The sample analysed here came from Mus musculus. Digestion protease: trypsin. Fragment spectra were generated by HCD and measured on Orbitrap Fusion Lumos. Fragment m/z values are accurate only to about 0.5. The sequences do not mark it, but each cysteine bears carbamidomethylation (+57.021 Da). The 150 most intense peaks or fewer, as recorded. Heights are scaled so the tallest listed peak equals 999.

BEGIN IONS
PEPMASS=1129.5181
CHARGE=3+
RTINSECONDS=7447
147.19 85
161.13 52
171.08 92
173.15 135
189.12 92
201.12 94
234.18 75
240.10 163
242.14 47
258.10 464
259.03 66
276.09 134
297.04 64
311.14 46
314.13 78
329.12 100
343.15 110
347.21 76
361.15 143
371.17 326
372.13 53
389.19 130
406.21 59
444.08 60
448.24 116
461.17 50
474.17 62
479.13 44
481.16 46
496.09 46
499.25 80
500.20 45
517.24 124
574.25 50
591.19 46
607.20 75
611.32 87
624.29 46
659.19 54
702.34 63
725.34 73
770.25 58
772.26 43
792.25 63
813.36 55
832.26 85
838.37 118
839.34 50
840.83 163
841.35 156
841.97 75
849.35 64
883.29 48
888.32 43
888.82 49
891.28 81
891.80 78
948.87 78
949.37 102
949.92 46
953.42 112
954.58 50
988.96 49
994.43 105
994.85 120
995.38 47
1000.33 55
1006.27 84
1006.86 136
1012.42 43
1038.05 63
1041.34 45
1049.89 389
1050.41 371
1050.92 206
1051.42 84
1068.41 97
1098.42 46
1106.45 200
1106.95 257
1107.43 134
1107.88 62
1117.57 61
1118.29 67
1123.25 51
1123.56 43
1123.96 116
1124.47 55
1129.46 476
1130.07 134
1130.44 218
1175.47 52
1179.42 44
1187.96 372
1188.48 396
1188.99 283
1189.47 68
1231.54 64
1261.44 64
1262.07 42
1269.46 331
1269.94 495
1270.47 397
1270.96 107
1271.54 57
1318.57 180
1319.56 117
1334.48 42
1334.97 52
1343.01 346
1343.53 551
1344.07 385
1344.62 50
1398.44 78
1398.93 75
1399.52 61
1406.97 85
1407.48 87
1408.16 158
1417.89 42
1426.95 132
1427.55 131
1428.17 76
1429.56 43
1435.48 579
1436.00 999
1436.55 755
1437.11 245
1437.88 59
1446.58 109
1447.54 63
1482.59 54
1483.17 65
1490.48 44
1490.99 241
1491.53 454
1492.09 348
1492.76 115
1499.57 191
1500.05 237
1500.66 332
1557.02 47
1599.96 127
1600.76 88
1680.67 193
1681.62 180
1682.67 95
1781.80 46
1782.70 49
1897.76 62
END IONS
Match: STSIQGQFYYISDDTPHQSYDDLNYTLSK [0.99]
Modifications: none | Molecular formula: C150H216N36O54 | Calculated mass: 3385.5263 Da | Matched intensity: 41% | Backbone bonds with an ion: 26 of 28 | Source protein: 3 beta-hydroxysteroid dehydrogenase/Delta 5-->4-isomerase type 1 (Hsd3b1, P24815) | Protein's organism: Mus musculus
Fragment ions: 147.19 is y1+ | 234.18 is y2+ | 347.21 is y3+ | 448.24 is y4+ | 611.32 is y5+ | 725.34 is y6+ | 838.37 is y7+ | 953.42 is y8+ | 1068.41 is y9+ | 1231.54 is y10+ | 1318.57 is y11+ | 1446.58 is y12+ | 1680.67 is y14+ | 1781.80 is y15+ | 891.28 is y15++ | 949.37 is y16++ | 1006.86 is y17++ | 1049.89 is y18++ | 1106.95 is y19++ | 1188.48 is y20++ | 1269.94 is y21++ | 1343.53 is y22++ | 1407.48 is y23++ | 1436.00 is y24++ | 1500.05 is y25++ | 1599.96 is y27++ | 189.12 is b2+ | 276.09 is b3+ | 389.19 is b4+ | 517.24 is b5+ | 574.25 is b6+ | 702.34 is b7+ | 849.35 is b8+ | 1012.42 is b9+ | 1175.47 is b10+ | 171.08 is b2-H2O+ | 258.10 is b3-H2O+ | 371.17 is b4-H2O+ | 499.25 is b5-H2O+ | 1270.47 is b11-H2O+ | 161.13 is a2+ | 361.15 is a4+ | 840.83 is y14++ or y21-H2O+++ | 994.43 is b9-H2O+ or y25-H2O+++ | 372.13 is b4-H2O+ iso1 | 839.34 is y7+ iso1 | 954.58 is y8+ iso1 | 1319.56 is y11+ iso1 | 1447.54 is y12+ iso1 | 1681.62 is y14+ iso1 | 1782.70 is y15+ iso1